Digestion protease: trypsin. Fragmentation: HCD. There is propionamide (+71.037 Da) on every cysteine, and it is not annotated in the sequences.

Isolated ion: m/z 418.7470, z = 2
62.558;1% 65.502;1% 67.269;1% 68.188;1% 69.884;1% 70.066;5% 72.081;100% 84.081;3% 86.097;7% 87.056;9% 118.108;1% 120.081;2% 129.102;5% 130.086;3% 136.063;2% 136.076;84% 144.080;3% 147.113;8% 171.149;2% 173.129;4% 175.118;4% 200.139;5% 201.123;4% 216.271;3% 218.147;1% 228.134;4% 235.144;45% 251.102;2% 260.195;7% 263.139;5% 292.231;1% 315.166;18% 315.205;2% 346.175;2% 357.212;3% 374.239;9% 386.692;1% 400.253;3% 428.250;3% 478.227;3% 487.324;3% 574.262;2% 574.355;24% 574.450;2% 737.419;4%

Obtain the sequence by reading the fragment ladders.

Precursor m/z 418.7470, charge 2+, neutral mass 835.479 Da.

y series, read from the C-terminus, starting from water plus a proton (19.018):
y1 147.113: +128.095 = K
y2 260.195: +113.082 = L/I
y3 374.239: +114.044 = N
y4 487.324: +113.085 = L/I
y5 574.355: +87.031 = S
y6 737.419: +163.064 = Y
From: last y ion; to: whole peptide (MH+); difference: 99.07 = V

Spectrum assigned to VYSLNIK (calc. 835.480 Da). Note that the steps do not separate L from I.

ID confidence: 99%
Peak labels: 72.081 immonium V; 84.081 immonium K-17; 86.097 immonium L/I; 87.056 immonium N; 129.102 y1-18; 130.086 y1-17; 136.076 immonium Y; 147.113 y1; 173.129 int(SL-28); 200.139 int(LN-28); 201.123 int(SL); 228.134 int(LN); 235.144 a2; 251.102 int(YS); 260.195 y2; 263.139 b2; 315.166 int(SLN); 357.212 y3-17; 374.239 y3; 428.250 int(SLNI); 478.227 int(YSLN); 487.324 y4; 574.355 y5; 737.419 y6